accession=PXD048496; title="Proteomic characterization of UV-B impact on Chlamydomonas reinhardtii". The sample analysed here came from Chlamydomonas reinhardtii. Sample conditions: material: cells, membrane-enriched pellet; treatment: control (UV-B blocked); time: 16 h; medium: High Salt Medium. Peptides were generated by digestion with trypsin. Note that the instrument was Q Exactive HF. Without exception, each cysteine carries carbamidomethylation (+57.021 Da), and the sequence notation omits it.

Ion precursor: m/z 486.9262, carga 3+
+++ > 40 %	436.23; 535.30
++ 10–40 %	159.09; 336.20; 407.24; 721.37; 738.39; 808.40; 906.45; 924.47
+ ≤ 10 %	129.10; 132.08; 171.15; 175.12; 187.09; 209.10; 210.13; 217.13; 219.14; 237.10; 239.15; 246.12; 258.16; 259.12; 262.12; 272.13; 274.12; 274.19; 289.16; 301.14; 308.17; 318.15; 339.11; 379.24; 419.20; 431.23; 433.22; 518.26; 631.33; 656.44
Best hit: VVHAPFSWVFNR
Confidence in the match: high, 99%
Close rivals: none close
Molecular formula: C71H99N19O15
Error: -0.0 ppm
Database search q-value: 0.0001
Protein's organism: Chlamydomonas reinhardtii
Observed mass: 1457.757 Da
Residues the ladder does not order: V1-H3, P5-F6
Assigned peaks:
175.12 → y1
289.16 → y2
436.23 → y3
535.30 → y4
721.37 → y5
808.40 → y6
336.20 → b3
407.24 → b4
738.39 → b7
924.47 → b8
272.13 → y2-17
419.20 → y3-17
906.45 → b8-18
171.15 → a2
379.24 → a4
209.10 → int. HA
246.12 → int. SW-28
262.12 → int. FN
274.12 → int. SW
308.17 → int. VHA
159.09 → imm. W